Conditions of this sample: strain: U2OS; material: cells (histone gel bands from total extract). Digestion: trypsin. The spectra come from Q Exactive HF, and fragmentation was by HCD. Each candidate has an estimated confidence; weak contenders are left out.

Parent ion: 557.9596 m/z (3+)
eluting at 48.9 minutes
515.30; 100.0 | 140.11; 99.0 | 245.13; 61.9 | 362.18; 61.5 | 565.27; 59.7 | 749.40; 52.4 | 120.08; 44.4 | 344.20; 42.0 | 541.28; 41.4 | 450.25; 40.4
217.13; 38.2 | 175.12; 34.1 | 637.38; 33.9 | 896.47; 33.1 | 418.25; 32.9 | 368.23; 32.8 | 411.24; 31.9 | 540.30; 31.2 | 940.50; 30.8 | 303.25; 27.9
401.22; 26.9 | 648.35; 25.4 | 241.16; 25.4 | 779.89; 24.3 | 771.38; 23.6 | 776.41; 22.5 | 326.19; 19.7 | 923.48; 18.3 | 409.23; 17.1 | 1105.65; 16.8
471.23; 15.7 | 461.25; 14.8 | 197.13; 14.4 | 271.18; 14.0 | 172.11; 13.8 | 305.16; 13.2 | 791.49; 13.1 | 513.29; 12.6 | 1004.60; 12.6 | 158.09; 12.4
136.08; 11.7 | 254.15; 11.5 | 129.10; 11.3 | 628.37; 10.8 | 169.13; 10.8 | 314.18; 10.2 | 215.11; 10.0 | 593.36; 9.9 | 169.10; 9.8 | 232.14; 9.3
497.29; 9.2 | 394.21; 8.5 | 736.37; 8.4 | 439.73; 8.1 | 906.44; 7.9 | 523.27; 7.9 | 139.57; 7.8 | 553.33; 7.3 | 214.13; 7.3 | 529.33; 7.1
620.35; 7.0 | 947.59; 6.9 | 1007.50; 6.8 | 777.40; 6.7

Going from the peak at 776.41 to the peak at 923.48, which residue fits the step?
For a gap of 147.07, the match is phenylalanine (F), with residue mass 147.07.

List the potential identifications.
LSRYQQFK(prop)DFQR
Posterior probability: 90%
Other contenders: none

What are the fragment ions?
120.08,immonium F
136.08,immonium Y
158.09,y1-17
175.12,y1
439.73,y6-18^2
450.25,y3
565.27,y4
620.35,a5
648.35,b5
736.37,y10^2
749.40,y5
771.38,y11-17^2
776.41,b6
779.89,y11^2
896.47,y6
906.44,b7-17
923.48,b7
1007.50,y7-17

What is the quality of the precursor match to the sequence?
theoretical_mz=557.9582; error=+2.4 ppm.